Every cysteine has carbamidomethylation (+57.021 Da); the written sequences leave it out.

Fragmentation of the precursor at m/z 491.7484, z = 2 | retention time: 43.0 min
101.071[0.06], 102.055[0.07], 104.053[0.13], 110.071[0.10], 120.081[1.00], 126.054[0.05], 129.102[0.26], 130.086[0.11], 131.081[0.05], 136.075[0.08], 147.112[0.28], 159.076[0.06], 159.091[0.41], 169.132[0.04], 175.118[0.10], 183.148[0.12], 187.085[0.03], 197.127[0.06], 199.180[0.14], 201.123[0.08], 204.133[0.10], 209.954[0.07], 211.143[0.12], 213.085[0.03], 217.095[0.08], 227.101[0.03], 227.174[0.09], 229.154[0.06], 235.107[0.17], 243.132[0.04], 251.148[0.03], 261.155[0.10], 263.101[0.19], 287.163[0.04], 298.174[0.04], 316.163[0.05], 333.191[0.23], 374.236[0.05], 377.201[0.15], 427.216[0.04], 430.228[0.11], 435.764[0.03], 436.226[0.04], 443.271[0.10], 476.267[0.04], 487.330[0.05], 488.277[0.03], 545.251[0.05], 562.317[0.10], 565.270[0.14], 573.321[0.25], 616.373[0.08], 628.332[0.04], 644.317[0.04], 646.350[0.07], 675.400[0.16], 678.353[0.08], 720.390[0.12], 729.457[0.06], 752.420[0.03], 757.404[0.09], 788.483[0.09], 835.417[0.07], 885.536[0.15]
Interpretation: FDFPVTEK
Confidence: almost certain
Modified residues: none | Molecular formula: C47H67N9O14 | Calculated monoisotopic mass: 981.4807 Da | Mass error: +1.5 ppm | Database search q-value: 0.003 | Protein: Echinoderm microtubule-associated protein-like 6 (LOC116305603, A0A6P8IWD2) | Location: 1925-1932 | Neutral mass: 981.482 Da
Matched peaks:
ion	m/z
y1+	147.112
y3+	377.201
y4+	476.267
y5+	573.321
y5++	287.163
y6+	720.390
y7+	835.417
b2+	263.101
y1-H2O+	129.102
y1-NH3+	130.086
a2+	235.107
int(PVT)	298.174
int(PVTE)	427.216
Imm-E	102.055
Imm-F	120.081

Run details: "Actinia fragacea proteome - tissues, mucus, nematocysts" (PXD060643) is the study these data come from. Source species: Actinia fragacea. Experimental condition: extract: SDT buffer protein extract, trypsin digest. The sample was digested using trypsin. Instrument: Q Exactive HF.